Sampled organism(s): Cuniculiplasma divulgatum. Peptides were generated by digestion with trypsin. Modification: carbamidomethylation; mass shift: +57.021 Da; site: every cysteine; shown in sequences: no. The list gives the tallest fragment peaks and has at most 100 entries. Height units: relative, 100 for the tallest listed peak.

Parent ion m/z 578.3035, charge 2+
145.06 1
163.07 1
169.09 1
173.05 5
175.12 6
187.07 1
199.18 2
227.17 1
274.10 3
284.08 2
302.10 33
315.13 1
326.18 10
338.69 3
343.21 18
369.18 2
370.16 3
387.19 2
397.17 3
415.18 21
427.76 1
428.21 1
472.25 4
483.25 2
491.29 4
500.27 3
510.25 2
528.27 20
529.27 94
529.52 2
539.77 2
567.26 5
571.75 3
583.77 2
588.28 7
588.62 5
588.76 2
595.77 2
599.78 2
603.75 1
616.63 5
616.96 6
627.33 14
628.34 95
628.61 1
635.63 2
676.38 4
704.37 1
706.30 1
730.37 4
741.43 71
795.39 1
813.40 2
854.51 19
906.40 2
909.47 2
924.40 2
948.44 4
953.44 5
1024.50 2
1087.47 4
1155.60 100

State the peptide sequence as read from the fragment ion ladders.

At charge 2+, a precursor m/z of 578.3035 gives a neutral mass of 1154.592 Da.

y ladder (C-terminus first), start = water + proton (19.018):
y1 175.12: +156.10 = R
y3 343.21: +168.09 = a gap that could be A + P
y4 472.25: +129.04 = E
y5 529.27: +57.02 = G
y6 628.34: +99.07 = V
y7 741.43: +113.09 = L/I
y8 854.51: +113.08 = L/I
Remainder from the last y ion to MH+: 301.09 = a gap that could be D + W

Start at 1.007 (a proton) and follow the b series from the N-terminus:
b2 173.05: +172.04 = a gap that could be D + G
b3 302.10: +129.05 = E
b4 415.18: +113.08 = L/I
b5 528.27: +113.09 = L/I
b6 627.33: +99.06 = V
b ion 813.40: +186.07 = a gap that could be W, or A + D, or E + G
Taking water and the last b ion from MH+ leaves 324.19 = residues not identified by this step

The steps fix <172.04>ELLVGE<168.09>R, where a mass stands for residues that they leave open. Mass does not tell L from I, so L stands for either.

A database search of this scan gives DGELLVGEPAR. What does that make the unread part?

172.04 = DG (calculated 172.048)
168.09 = PA (calculated 168.090)
The peptide's calculated mass is 1154.593 Da.

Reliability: confident
Peak labels:
b2	173.05
y1	175.12
a3	274.10
b3-H2O	284.08
b3	302.10
y3-NH3	326.18
y3	343.21
a4	387.19
b4-H2O	397.17
b4	415.18
y8++	427.76
y4	472.25
a5	500.27
b5-H2O	510.25
b5	528.27
y5	529.27
b6	627.33
y6	628.34
y7	741.43
b8-H2O	795.39
b8	813.40
y8	854.51
p	1155.60